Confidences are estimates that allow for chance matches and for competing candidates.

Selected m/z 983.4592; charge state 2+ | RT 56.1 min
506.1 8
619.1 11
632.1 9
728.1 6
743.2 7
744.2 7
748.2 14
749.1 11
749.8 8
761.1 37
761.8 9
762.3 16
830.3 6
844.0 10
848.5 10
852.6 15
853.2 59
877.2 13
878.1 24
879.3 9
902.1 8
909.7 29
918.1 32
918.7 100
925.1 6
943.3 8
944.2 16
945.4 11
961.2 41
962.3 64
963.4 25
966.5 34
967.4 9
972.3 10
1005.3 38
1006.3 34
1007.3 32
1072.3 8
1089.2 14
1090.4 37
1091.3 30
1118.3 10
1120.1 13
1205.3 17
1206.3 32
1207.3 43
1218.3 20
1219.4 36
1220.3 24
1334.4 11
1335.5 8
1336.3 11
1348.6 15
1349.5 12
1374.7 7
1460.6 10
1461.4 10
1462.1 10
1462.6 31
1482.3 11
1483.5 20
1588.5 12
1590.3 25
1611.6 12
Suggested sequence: VQEQFESLQEELQDML
Match confidence: secure, 99%
Mass error: +0.1 ppm
Share of listed intensity explained: 26%
Cleavages seen: 9 of 15
Residues the ladder does not order: V1-F5, D14-L16
What each peak is: y4 (506.1); y5 (619.1); b5 (632.1); b6-H2O (743.2); b6-NH3 (744.2); y6 (748.2); b6 (761.1); b7-H2O (830.3); y7 (877.2); b8-H2O (943.3); b8-NH3 (944.2); b8 (961.2); y8 (1005.3); b9-NH3 (1072.3); b9 (1089.2); y9 (1118.3); y10 (1205.3); b10 (1218.3); y11 (1334.4); y11 isotope (1335.5); b12 (1460.6); b12 isotope (1461.4); b13 (1588.5)

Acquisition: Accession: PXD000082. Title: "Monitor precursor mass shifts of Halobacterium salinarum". The study's record names Halobacterium salinarum and Homo sapiens. The sample: strain: NRC-1; material: gas vesicle-depleted cell lysate; medium: complex Halobacterium medium with trace metals (CM+). Proteins were cut into peptides with trypsin. Run on LTQ Orbitrap, fragmented with CID. Fragments were measured at unit resolution, so match them within 0.5 m/z.